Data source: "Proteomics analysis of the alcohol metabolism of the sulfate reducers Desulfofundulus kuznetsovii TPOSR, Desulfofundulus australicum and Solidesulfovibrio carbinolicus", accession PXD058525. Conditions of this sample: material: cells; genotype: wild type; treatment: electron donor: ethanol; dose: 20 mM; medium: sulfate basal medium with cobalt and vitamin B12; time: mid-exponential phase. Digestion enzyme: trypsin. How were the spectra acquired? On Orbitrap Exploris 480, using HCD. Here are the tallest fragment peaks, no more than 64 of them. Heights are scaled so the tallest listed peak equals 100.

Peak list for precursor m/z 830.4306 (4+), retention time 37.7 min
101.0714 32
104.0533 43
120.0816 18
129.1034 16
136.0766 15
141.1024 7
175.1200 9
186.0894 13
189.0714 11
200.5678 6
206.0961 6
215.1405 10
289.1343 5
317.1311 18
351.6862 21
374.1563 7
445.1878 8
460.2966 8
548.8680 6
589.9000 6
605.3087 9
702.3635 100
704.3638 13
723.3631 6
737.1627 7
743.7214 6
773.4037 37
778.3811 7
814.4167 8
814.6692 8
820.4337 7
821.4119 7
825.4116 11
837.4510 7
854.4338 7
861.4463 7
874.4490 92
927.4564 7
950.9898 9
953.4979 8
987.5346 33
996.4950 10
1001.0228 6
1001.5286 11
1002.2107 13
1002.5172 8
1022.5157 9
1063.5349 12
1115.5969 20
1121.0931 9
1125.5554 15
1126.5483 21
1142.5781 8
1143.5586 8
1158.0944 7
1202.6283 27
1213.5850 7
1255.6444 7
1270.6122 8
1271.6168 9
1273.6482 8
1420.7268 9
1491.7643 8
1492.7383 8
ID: MGQGAFSLESAHGDVVKLAFASQLTAPAVMER, probability 90%
Elemental formula: C145H232N40O45S2
Calculated mass: 3317.6537 Da
Bond coverage: 15 of 31
Annotation: 101.0714 -> imm(Q), 104.0533 -> imm(M), 120.0816 -> imm(F), 175.1200 -> y1, 186.0894 -> GQ internal, 189.0714 -> b2, 215.1405 -> LT internal, 289.1343 -> a3, 317.1311 -> b3, 351.6862 -> y6++, 374.1563 -> b4, 445.1878 -> b5, 460.2966 -> KLAF internal, 605.3087 -> y5, 702.3635 -> y6, 773.4037 -> y7, 874.4490 -> y8, 987.5346 -> y9, 1001.5286 -> y29+++, 1115.5969 -> y10, 1202.6283 -> y11, 1255.6444 -> y12-H2O, 1273.6482 -> y12, 1420.7268 -> y13, 1491.7643 -> y14